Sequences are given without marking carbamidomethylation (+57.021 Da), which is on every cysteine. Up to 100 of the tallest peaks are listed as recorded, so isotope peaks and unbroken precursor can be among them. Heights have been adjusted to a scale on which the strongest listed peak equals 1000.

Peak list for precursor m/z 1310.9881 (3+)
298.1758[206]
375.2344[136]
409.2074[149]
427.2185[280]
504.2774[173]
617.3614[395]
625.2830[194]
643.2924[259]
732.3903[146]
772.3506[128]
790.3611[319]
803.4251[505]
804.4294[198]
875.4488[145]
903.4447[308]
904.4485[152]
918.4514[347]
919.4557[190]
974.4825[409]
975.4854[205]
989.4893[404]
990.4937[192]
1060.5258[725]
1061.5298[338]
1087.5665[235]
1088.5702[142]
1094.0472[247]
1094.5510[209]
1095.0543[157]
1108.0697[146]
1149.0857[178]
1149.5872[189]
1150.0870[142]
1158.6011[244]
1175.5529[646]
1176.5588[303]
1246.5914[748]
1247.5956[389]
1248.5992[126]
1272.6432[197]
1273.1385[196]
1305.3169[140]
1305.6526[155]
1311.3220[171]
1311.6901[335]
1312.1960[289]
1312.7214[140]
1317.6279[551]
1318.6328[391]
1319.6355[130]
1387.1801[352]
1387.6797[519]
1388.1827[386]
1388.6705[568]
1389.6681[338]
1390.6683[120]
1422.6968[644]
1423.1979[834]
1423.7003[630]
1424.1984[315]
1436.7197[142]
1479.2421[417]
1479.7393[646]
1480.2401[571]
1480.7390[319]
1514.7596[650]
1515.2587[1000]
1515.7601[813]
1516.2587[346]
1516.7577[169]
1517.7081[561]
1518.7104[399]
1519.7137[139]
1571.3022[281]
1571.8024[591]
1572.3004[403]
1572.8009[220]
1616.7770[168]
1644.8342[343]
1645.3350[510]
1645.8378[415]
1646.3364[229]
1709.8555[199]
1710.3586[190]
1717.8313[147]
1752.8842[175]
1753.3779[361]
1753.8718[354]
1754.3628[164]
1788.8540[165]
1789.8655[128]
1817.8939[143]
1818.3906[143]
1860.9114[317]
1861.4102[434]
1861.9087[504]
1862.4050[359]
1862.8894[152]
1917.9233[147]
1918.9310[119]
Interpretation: PLSESEFLALATQELDRIEATVEAAADAADADIEISR
Conf.: 99%
Modifications: none; Molecular formula: C168H272N44O64; Theoretical neutral mass: 3929.9382 Da; Error: +1.1 ppm; Share of listed intensity explained: 87%; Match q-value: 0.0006; Protein match: Iron-sulfur cluster assembly protein CyaY (cyaY, Q0K661)
Annotation:
mz,ion
375.23,y3
504.28,y4
617.36,y5
732.39,y6
803.43,y7
918.45,y8
989.49,y9
1060.53,y10
1175.55,y11
1246.59,y12
1317.63,y13
1517.71,y15
1616.78,y16
1717.83,y17
1788.85,y18
1094.05,y21++
1387.18,y26++
1422.70,y27++
1479.24,y28++
1514.76,y29++
1571.30,y30++
1644.83,y31++
1752.88,y33++
1860.91,y35++
298.18,b3
427.22,b4
643.29,b6
790.36,b7
903.44,b8
974.48,b9
1087.57,b10
1158.60,b11
409.21,b4-H2O
625.28,b6-H2O
772.35,b7-H2O
1149.09,b21-H2O++
875.45,a8
804.43,y7 13C
904.45,b8 13C
919.46,y8 13C
975.49,b9 13C
990.49,y9 13C
1061.53,y10 13C
1088.57,b10 13C
1094.55,y21++ 13C
1095.05,y21++ 13C2
1149.59,b21-H2O++ 13C
1150.09,b21-H2O++ 13C2
1176.56,y11 13C
1247.60,y12 13C
1248.60,y12 13C2
1318.63,y13 13C
1319.64,y13 13C2
1387.68,y26++ 13C
1388.18,y26++ 13C2
1423.20,y27++ 13C
1423.70,y27++ 13C2
1424.20,y27++ 13C3
1479.74,y28++ 13C
1480.24,y28++ 13C2
1480.74,y28++ 13C3
1515.26,y29++ 13C
1515.76,y29++ 13C2
1516.26,y29++ 13C3
1518.71,y15 13C
1519.71,y15 13C2
1571.80,y30++ 13C
1572.30,y30++ 13C2
1572.80,y30++ 13C3
1645.34,y31++ 13C
1645.84,y31++ 13C2
1646.34,y31++ 13C3
1753.38,y33++ 13C
1753.87,y33++ 13C2
1754.36,y33++ 13C3
1789.87,y18 13C
1861.41,y35++ 13C
1861.91,y35++ 13C2
1862.41,y35++ 13C3

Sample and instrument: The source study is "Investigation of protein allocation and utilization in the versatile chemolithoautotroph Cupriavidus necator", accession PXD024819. Sample organism: Cupriavidus necator H16. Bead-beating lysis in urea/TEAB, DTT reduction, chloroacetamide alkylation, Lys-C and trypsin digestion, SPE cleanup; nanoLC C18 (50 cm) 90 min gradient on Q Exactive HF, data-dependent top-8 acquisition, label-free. The sample: strain: H16 (DSM 428); genome: GCA_000009285.2; material: whole cells; setting: chemostat steady state; medium: minimal medium, ammonium limitation (fructose carbon source); dilution rate: 0.20 per hour. Digested with trypsin. Note that the data were acquired on Q Exactive HF with HCD fragmentation.